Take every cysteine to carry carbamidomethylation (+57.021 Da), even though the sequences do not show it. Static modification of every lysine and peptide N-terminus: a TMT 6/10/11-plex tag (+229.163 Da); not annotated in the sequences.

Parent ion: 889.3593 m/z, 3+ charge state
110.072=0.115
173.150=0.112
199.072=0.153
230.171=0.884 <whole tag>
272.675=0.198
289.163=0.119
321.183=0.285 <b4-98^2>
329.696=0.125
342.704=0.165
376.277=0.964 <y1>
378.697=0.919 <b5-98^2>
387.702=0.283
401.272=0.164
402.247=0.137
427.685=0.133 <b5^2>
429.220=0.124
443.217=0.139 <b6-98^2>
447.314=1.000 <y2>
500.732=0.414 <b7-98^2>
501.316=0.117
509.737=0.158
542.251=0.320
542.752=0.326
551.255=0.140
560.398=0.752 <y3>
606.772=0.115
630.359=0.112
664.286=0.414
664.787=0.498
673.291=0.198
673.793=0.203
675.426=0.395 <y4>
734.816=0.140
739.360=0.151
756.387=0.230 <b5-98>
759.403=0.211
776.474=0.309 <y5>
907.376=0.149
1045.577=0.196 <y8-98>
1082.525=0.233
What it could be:
* GRES(ph)DEDT(ph)EDAS(ph)ETDLAK	50%
* GRES(ph)DEDTEDAS(ph)ET(ph)DLAK	50%
Localization is not certain.
Taxon: Mus musculus; Observed mass: 2665.056 Da

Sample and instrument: Organism: Mus musculus. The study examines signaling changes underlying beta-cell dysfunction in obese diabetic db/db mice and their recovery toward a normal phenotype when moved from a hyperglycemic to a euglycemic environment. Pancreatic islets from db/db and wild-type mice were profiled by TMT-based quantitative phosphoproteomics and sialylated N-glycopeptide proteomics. Recorded for this sample: strain: C57BL/6J; material: pancreatic islets.